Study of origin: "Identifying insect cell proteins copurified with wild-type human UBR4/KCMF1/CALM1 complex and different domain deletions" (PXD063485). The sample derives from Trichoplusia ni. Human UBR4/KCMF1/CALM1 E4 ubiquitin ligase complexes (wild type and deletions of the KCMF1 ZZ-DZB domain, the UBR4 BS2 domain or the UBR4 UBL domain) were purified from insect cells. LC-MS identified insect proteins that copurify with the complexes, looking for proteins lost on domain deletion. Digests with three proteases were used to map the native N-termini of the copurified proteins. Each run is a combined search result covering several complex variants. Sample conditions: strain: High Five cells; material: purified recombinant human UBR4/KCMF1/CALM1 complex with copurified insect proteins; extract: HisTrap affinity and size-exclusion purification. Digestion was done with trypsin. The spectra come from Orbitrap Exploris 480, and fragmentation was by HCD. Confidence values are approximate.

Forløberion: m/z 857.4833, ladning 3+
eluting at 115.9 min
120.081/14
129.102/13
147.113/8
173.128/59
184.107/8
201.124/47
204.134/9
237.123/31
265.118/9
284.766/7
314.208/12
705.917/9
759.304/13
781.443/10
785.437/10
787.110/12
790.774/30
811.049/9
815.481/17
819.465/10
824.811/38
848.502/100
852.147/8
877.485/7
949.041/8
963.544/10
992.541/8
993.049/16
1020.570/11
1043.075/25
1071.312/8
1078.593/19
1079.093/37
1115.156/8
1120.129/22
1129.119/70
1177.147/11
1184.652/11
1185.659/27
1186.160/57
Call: SIITATSALVRAASAAQRELIDQGK 0.90
Elemental formula: C109H192N34O37 | Monoisotopic mass: 2569.4188 Da | Precursor error: +3.6 ppm | Organism: Trichoplusia ni | Precursor neutral mass: 2569.428 Da
Peak assignments: 129.102: y1-H2O, 147.113: y1, 173.128: a2, 201.124: b2, 204.134: y2, 314.208: b3, 790.774: y23 3+, 949.041: y18 2+, 1043.075: y20 2+, 1078.593: y21 2+, 1079.093: y21 2+ iso1, 1120.129: b22 2+, 1129.119: y22 2+, 1177.147: y23-NH3 2+, 1185.659: y23 2+, 1186.160: y23 2+ iso1